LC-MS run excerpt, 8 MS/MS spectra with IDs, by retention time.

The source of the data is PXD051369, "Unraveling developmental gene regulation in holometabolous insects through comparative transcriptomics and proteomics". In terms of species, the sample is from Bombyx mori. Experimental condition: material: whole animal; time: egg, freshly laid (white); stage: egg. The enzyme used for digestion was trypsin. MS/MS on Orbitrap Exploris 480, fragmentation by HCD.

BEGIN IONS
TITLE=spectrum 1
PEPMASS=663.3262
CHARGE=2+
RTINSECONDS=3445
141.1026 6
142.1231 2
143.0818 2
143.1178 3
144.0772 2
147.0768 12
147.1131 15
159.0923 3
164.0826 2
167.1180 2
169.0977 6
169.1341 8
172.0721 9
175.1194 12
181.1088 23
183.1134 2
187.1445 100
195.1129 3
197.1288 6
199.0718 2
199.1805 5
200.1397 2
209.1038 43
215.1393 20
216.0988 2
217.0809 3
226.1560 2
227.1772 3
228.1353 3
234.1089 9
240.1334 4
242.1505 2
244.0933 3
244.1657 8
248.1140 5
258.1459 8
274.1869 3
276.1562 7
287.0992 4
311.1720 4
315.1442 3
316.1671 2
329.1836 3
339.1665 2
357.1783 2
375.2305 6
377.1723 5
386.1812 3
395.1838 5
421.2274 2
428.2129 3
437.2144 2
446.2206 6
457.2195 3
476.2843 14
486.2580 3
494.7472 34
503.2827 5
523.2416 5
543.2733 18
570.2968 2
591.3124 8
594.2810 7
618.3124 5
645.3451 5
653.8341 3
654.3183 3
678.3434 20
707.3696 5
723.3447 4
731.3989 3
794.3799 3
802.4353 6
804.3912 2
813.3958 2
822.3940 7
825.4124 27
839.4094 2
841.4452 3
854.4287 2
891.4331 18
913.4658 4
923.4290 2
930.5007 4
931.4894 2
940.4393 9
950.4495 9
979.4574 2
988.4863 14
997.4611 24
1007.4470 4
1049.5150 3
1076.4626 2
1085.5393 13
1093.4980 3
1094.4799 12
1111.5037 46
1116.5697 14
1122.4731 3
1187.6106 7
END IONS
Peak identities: 175.12 is y1 +R, 274.19 is y2 +V, 476.28 is y4 +TT, 591.31 is y5 +D, 678.34 is y6 +S, 825.41 is y7 +F, 940.44 is y8 +D, 997.46 is y9 +G, 1111.50 is y10 +N, 215.14 is b2 +TL, 329.18 is b3 +N, 979.46 is y9-H2O, 1093.50 is y10-H2O, 1094.48 is y10-NH3, 197.13 is b2-H2O, 311.17 is b3-H2O, 187.14 is a2, 654.32 is prec-H2O++, 144.08 is int NG-CO, 172.07 is int NG, 199.07 is int DT-H2O, 200.14 is int LN-CO, 217.08 is int DT, 228.14 is int LN, 287.10 is int NGD
Best candidate: TLNGDFSDTTVR, probability 0.90
PTMs: none
Elemental formula: C55H88N16O22
Error: +9.0 ppm
Matched intensity: 43%
Probably mixed in: HAWQALDQVEK, charge 2, m/z 662.84; its peaks: 147.11 is y1, 209.10 is b2, 276.16 is y2, 395.18 is b3, 503.28 is y4, 523.24 is b4, 594.28 is b5, 618.31 is y5, 731.40 is y6, 802.44 is y7, 822.39 is b7, 950.45 is b8, 1049.52 is b9, 1116.57 is y9, 1187.61 is y10

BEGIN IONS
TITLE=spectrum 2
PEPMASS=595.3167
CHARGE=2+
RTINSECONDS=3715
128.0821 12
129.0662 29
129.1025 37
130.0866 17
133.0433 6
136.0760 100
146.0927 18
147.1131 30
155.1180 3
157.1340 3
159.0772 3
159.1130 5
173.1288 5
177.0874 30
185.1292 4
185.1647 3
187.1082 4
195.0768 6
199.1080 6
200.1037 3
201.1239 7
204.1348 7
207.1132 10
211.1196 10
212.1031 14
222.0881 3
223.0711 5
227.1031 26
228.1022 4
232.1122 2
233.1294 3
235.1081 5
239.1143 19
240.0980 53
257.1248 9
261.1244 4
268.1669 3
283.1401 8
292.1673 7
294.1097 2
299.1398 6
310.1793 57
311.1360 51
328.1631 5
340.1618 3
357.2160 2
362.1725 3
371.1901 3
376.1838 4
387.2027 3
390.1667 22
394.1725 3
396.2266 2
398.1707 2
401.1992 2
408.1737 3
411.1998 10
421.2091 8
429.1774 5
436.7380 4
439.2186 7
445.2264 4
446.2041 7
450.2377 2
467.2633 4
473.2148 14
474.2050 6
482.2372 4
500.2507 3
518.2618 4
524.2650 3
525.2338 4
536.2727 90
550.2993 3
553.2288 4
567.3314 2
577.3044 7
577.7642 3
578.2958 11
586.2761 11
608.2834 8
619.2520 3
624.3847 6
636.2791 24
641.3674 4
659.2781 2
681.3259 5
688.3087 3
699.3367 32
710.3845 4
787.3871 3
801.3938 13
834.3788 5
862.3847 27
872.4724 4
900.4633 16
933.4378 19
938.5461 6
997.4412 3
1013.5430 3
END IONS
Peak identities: 177.09 is y2 +SA, 357.22 is b3 +IKD, 641.37 is b7, 801.39 is b8 +C[+57.0215], 401.20 is b8++, 900.46 is b9 +V, 1013.54 is b10 +L, 159.08 is y2-H2O, 872.47 is a9, 133.04 is immonium C(cam)
Best candidate: IKDVGGAC[+57.0215]VLSA, probability 0.90
PTMs: carbamidomethylation on C8
Elemental formula: C50H88N14O17S
Error: +1.3 ppm
Matched intensity: 8%

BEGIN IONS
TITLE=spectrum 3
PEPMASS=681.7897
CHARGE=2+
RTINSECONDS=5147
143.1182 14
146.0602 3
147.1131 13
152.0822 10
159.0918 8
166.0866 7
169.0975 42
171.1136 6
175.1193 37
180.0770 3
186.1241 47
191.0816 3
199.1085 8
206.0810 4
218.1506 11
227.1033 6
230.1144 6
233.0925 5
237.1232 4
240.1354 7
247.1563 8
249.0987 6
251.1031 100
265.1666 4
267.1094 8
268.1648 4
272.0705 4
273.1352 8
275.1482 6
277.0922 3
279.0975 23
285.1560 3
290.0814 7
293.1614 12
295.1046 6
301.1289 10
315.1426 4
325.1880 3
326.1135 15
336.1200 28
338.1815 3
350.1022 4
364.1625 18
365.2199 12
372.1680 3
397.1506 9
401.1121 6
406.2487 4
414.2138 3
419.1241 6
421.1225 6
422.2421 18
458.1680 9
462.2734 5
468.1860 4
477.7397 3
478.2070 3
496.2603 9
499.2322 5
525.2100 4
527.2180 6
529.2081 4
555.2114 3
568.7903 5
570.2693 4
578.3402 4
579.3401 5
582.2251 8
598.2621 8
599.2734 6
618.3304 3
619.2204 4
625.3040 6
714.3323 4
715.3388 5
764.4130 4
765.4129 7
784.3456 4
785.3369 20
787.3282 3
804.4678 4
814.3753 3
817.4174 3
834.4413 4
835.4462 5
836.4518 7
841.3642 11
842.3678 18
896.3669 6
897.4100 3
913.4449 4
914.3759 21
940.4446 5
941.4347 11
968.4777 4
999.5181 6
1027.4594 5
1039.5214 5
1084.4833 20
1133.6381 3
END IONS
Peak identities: 147.11 is y1 +K, 218.15 is y2 +A, 365.22 is y3 +F, 496.26 is y4 +M, 625.30 is y5 +E, 785.34 is y6 +C[+57.0215], 914.38 is y7 +E, 1027.46 is y8 +L, 1084.48 is y9 +G, 279.10 is b2 +DY, 336.12 is b3 +G, 896.37 is y7-H2O, 251.10 is a2, 401.11 is int EC[+57.0215]E-H2O, 419.12 is int EC[+57.0215]E, 421.12 is int C[+57.0215]EM
Best candidate: DYGLEC[+57.0215]EMFAK, probability 0.99
PTMs: carbamidomethylation on C6
Elemental formula: C59H87N13O20S2
Error: +1.2 ppm
Matched intensity: 32%

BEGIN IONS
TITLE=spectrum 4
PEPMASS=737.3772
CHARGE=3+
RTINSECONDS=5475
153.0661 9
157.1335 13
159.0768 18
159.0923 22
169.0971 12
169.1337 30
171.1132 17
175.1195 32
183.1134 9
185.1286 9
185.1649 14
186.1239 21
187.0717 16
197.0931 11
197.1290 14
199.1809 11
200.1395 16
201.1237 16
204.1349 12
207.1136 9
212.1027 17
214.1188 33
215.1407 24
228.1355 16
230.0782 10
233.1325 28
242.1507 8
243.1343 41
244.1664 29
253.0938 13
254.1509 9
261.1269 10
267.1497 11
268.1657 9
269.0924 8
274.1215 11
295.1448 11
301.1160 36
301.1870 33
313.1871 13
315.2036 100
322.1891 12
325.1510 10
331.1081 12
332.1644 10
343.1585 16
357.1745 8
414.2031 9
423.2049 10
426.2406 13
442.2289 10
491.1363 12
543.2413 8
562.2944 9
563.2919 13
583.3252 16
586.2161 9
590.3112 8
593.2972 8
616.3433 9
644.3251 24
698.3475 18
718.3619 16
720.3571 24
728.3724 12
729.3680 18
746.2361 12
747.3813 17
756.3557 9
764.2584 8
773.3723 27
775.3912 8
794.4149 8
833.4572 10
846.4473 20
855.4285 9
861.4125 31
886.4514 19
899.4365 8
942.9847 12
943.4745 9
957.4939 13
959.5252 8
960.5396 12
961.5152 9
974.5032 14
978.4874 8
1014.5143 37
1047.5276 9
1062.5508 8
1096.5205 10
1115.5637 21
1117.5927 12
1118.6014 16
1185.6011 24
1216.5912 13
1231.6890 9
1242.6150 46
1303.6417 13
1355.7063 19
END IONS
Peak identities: 583.33 is y5, 698.35 is y6 +D, 861.41 is y7 +Y, 974.50 is y8 +L, 1185.60 is y10 +PN, 593.30 is y10++, 1242.62 is y11 +G, 1355.71 is y12 +I, 187.07 is b2 +AD, 301.12 is b3 +N, 414.20 is b4 +L, 543.24 is b5 +E, 756.36 is b7 +VN, 855.43 is b8 +V, 159.08 is a2
Best candidate: ADNLEVNVIGPNLYDEGHIK, probability 0.99
PTMs: none
Elemental formula: C97H152N26O33
Error: +3.7 ppm
Matched intensity: 18%

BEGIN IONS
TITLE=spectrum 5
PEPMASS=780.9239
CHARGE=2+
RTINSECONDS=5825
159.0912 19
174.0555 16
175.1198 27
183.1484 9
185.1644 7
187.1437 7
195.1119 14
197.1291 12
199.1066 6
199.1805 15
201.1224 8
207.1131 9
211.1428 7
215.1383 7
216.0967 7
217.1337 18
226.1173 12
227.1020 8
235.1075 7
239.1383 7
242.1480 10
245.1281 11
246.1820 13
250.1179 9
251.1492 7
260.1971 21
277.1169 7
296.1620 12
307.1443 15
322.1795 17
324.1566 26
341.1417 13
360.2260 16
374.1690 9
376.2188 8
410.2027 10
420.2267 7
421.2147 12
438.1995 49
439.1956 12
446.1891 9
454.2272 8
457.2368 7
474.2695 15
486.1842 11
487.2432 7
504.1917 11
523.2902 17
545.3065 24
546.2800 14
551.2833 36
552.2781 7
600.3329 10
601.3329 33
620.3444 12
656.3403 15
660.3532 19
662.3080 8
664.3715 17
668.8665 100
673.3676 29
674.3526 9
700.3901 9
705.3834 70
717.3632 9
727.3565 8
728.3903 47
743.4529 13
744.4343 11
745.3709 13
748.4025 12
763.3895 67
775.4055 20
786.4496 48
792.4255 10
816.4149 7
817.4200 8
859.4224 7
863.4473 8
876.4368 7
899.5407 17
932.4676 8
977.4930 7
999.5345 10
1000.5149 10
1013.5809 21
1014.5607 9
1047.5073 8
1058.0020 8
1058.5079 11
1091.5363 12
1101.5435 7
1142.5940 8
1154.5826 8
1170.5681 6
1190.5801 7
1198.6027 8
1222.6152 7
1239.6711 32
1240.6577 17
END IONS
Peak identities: 246.18 is y2 +VK, 360.23 is y3 +N, 474.27 is y4 +N, 545.31 is y5 +A, 673.37 is y6 +Q, 786.45 is y7 +I, 899.54 is y8 +I, 1013.58 is y9 +N, 1239.67 is y11 +PE, 620.34 is y11++, 668.87 is y12++ +P, 322.18 is b3 +[-17.0265]-QLP, 662.31 is b6 +PEN, 775.41 is b7 +I, 457.24 is y4-NH3, 656.34 is y6-NH3, 660.35 is y12-NH3++, 207.11 is b2-H2O, 999.53 is b9-NH3, 197.13 is a2, 324.16 is int PPE, 438.20 is int PPEN, 551.28 is int PPENI, 664.37 is int PPENII
Best candidate: [-17.0265]-QLPPENIIQANNVK, probability 0.99
PTMs: cyclisation to pyroglutamate on the N-terminus
Elemental formula: C69H113N19O22
Error: +1.6 ppm
Matched intensity: 38%

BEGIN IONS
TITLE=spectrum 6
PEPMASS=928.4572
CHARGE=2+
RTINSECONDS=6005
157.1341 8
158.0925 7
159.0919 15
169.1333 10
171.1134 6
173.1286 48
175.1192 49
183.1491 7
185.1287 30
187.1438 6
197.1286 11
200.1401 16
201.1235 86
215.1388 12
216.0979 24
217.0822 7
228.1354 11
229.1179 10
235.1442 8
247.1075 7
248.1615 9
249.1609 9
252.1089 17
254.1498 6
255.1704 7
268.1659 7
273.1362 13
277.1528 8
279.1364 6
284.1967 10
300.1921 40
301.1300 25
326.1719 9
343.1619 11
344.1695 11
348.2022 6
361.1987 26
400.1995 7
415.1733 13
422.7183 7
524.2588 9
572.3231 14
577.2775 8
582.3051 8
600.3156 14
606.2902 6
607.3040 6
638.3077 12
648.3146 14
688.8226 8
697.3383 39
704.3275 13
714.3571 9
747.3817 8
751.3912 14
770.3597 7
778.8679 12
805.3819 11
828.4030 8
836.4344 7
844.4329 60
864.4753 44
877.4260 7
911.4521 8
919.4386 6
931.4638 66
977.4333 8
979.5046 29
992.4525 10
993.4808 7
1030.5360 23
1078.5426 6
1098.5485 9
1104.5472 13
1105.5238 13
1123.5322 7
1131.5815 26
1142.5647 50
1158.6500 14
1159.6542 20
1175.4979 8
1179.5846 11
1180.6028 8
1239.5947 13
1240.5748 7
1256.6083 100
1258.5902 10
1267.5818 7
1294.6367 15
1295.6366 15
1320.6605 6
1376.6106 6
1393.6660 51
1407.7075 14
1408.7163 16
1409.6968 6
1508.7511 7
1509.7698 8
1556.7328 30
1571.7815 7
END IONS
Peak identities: 175.12 is y1 +R, 361.20 is y2 +W, 524.26 is y3 +Y, 638.31 is y4 +N, 751.39 is y5 +L, 864.48 is y6 +L, 979.50 is y7 +D, 1142.56 is y8 +Y, 1256.61 is y9 +N, 1393.67 is y10 +H, 697.34 is y10++, 1556.73 is y11 +Y, 778.87 is y11++, 828.40 is y12++ +V, 201.12 is b2 +SL, 300.19 is b3 +V, 600.32 is b5 +YH, 714.36 is b6 +N, 877.43 is b7 +Y, 992.45 is b8 +D, 1105.52 is b9 +L, 158.09 is y1-NH3, 344.17 is y2-NH3, 688.82 is y10-NH3++, 770.36 is y11-NH3++, 582.31 is b5-H2O, 173.13 is a2, 572.32 is a5, 200.14 is int LN-CO, 228.14 is int LN, 229.12 is int DL, 252.11 is int HN, 273.14 is int YH-CO, 301.13 is int YH, 400.20 is int VYH, 415.17 is int YHN, 577.28 is int LNYW, 159.09 is immonium W
Best candidate: SLVYHNYDLLNYWR, probability 0.99
PTMs: none
Elemental formula: C88H122N22O23
Error: -2.9 ppm
Matched intensity: 55%

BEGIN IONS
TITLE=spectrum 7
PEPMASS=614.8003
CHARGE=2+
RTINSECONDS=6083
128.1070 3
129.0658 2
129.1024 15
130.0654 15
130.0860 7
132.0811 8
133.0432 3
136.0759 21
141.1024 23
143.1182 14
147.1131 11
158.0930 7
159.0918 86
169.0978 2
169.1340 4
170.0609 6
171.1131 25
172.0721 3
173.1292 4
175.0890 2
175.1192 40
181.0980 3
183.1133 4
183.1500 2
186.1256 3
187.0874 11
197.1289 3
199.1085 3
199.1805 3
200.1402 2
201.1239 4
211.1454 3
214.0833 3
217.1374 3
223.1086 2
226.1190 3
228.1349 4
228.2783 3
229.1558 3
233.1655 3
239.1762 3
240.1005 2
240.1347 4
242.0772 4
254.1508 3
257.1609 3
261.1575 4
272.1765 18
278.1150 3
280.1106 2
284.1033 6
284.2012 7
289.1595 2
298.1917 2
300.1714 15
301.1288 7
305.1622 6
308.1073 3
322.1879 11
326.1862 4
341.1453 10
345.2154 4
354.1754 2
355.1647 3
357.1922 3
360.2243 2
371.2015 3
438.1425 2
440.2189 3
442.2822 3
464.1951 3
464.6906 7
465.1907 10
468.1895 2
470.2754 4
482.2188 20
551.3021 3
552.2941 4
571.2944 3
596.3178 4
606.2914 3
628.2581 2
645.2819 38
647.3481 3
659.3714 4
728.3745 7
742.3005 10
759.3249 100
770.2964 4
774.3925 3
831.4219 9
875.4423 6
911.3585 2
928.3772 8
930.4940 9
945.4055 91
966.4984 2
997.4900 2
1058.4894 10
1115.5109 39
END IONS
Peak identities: 175.12 is y1 +R, 322.19 is y2 +F, 482.22 is y3 +C[+57.0215], 645.28 is y4 +Y, 759.32 is y5 +N, 945.41 is y6 +W, 1058.49 is y7 +L, 1115.51 is y8 +G, 171.11 is b2 +LG, 470.28 is b4 +LW, 158.09 is y1-NH3, 305.16 is y2-NH3, 465.19 is y3-NH3, 628.26 is y4-NH3, 742.30 is y5-NH3, 928.38 is y6-NH3, 464.69 is y6-NH3++, 143.12 is a2, 442.28 is a4, 606.29 is prec-NH3++, 272.18 is int LW-CO, 278.12 is int NY, 280.11 is int C[+57.0215]F-CO, 300.17 is int LW, 301.13 is int WN, 308.11 is int C[+57.0215]F, 357.19 is int GLW, 438.14 is int NYC[+57.0215], 464.20 is int WNY, 133.04 is immonium C(cam), 136.08 is immonium Y, 159.09 is immonium W
Best candidate: LGLWNYC[+57.0215]FR, probability 0.99
PTMs: carbamidomethylation on C7
Elemental formula: C58H81N15O13S
Error: +0.1 ppm
Matched intensity: 66%

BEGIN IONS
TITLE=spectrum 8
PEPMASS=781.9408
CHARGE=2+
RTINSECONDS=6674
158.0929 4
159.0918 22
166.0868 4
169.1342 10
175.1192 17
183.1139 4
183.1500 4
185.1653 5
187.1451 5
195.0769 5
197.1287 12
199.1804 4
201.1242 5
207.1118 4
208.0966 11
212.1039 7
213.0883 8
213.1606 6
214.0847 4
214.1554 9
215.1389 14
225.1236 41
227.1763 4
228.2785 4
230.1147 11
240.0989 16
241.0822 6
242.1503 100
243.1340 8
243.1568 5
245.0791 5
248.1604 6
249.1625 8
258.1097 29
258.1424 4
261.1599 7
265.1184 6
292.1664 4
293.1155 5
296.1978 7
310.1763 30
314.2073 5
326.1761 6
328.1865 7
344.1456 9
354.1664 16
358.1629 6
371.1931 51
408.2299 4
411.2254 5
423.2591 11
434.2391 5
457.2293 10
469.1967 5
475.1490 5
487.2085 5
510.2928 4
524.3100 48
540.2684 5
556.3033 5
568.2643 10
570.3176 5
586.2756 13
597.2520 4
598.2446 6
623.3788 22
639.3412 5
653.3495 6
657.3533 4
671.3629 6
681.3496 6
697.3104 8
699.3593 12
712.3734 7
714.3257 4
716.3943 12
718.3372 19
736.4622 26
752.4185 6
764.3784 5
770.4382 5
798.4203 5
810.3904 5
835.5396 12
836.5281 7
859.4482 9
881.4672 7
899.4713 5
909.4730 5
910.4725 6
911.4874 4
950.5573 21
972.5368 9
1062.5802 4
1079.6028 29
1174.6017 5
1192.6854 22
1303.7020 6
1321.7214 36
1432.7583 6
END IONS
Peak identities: 310.18 is y2 +YK, 423.26 is y3 +L, 524.31 is y4 +T, 623.38 is y5 +V, 736.46 is y6 +L, 835.54 is y7 +V, 950.56 is y8 +D, 1079.60 is y9 +E, 1192.69 is y10 +L, 1321.72 is y11 +E, 242.15 is b2 +IQ, 371.19 is b3 +E, 292.17 is y2-H2O, 1062.58 is y9-NH3, 1303.70 is y11-H2O, 1432.76 is y12-NH3, 716.39 is y12-H2O++, 225.12 is b2-NH3, 354.17 is b3-NH3, 810.39 is b7-NH3, 214.16 is a2, 183.11 is int VT-H2O, 185.17 is int VL-CO, 187.15 is int TL-CO, 197.13 is int TL-H2O, 201.12 is int VT, 213.16 is int VL, 215.14 is int TL, 230.11 is int QE-CO, 240.10 is int QE-H2O, 243.13 is int EL, 245.08 is int ED, 258.11 is int QE, 296.20 is int LVT-H2O, 314.21 is int LVT, 328.19 is int DVL, 344.15 is int EDV, 358.16 is int LED, 457.23 is int LEDV
Best candidate: IQELEDVLVTLYK, probability 0.99
PTMs: none
Elemental formula: C72H119N15O23
Error: +4.3 ppm
Matched intensity: 63%